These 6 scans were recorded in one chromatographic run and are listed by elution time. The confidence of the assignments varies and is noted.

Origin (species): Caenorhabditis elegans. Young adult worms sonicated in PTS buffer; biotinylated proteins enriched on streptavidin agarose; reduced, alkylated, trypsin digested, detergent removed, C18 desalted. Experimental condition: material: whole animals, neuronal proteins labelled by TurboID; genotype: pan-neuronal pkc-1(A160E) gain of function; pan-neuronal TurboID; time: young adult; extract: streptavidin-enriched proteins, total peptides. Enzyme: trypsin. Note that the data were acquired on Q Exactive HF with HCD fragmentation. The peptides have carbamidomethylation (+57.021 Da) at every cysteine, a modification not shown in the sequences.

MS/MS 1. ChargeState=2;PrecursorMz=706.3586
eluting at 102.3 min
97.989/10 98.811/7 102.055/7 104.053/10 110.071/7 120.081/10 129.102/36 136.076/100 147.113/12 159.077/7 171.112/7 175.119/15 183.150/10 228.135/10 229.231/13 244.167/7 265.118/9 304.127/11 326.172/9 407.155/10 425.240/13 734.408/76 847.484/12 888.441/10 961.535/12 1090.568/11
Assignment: ASYENLPLDVYK
Reliability: near certain, 99%
Calculated mass: 1410.7031 Da; Precursor mass error: -0.3 ppm; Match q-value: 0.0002
Ion assignments: 102.055 [imm E], 129.102 [y1-H2O], 136.076 [imm Y], 147.113 [y1], 159.077 [b2], 228.135 [int(NL)], 304.127 [b3-H2O], 326.172 [int(PLD)], 407.155 [int(YEN)], 425.240 [int(PLDV)], 734.408 [y6], 847.484 [y7], 888.441 [b8], 961.535 [y8], 1090.568 [y9]

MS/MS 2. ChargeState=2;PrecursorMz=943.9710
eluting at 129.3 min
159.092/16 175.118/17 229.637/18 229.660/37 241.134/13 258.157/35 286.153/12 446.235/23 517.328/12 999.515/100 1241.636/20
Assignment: WVCSIELPVEIDGVDR
Reliability: very likely, 90%
Calculated mass: 1885.9244 Da; Precursor mass error: +1.6 ppm; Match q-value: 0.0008
Ion assignments: 159.092 [imm W], 175.118 [y1], 258.157 [a2], 286.153 [b2], 446.235 [y4], 999.515 [y9], 1241.636 [y11]

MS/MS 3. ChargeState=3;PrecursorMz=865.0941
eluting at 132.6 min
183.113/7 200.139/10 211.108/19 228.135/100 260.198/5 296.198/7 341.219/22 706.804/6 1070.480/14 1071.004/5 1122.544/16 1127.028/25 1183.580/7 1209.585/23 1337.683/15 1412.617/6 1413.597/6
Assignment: LNILNEDDDTIKSPDEIYNMLK
Reliability: very likely, 90%
Calculated mass: 2592.2629 Da; Precursor mass error: -0.9 ppm; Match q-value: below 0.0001
Ion assignments: 200.139 [a2], 211.108 [b2-NH3], 228.135 [b2], 260.198 [y2], 341.219 [b3], 1070.480 [y18++], 1122.544 [y9], 1127.028 [y19++], 1183.580 [y20++], 1209.585 [y10], 1337.683 [y11]

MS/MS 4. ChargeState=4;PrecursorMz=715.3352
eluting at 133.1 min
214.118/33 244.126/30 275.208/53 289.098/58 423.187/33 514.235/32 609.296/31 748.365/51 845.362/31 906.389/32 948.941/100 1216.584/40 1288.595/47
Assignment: CQMTLQTVTAALHDPEQWGDWDKK
Reliability: very likely, 90%
Calculated mass: 2857.3163 Da; Precursor mass error: -1.6 ppm; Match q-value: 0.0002
Ion assignments: 275.208 [y2], 289.098 [b2], 514.235 [y12+++], 748.365 [y6], 845.362 [b7-H2O], 948.941 [y16++], 1288.595 [y10]

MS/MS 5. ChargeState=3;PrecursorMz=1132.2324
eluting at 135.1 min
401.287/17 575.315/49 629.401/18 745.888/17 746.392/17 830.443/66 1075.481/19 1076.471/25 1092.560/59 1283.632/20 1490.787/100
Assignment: KAEFVPSAPPPAYEFSADPSTINAYDLDLIR
Reliability: toss-up, 60%
Ion assignments: 401.287 [y3], 575.315 [b5], 629.401 [y5], 745.888 [y13++], 746.392 [y13++ 13C], 830.443 [b8], 1092.560 [y9], 1490.787 [y13]

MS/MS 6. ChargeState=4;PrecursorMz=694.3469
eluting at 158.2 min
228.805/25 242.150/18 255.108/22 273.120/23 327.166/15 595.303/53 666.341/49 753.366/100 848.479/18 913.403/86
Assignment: ANSVTWNPHKLMGALLQCSACLFR
Reliability: toss-up, 60%
Ion assignments: 242.150 [int(LQ)], 255.108 [b3-H2O], 273.120 [b3], 595.303 [y4], 666.341 [y5], 753.366 [y6], 913.403 [y7]